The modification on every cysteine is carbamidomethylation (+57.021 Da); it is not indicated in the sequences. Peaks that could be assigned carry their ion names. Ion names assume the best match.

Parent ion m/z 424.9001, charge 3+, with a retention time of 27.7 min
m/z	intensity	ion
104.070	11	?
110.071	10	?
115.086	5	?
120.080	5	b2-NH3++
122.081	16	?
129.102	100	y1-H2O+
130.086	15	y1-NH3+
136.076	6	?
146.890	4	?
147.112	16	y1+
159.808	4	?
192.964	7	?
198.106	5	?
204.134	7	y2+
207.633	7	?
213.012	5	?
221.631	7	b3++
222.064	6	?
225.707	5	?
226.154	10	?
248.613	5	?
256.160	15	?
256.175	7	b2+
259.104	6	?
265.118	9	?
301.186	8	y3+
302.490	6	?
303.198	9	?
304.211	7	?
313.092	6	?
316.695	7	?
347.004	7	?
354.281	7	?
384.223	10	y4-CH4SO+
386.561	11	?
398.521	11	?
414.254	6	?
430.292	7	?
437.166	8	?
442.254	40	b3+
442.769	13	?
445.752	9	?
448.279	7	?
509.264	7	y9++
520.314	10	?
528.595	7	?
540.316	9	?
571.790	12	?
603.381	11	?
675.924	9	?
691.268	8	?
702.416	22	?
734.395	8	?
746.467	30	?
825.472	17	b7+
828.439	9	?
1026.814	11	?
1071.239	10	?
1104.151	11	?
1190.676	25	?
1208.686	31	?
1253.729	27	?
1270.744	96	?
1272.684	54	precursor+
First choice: RVWPGTKM[Oxidation]PGK
Reliability: 0.99
Other possibilities: none
PTMs: oxidation on M8; Molecular formula: C57H93N17O14S; Error: -1.9 ppm; Intensity explained: 33%; Bonds covered: 6 of 10; Source protein: Large ribosomal subunit protein uL3m (MRPL3, P09001); Protein positions: 250-260; Precursor neutral mass: 1271.678 Da

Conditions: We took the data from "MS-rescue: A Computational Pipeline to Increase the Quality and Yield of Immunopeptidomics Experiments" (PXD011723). Origin (species): Homo sapiens. Measurement was carried out with no protease digestion. The mass spectrometer was Orbitrap Fusion Lumos.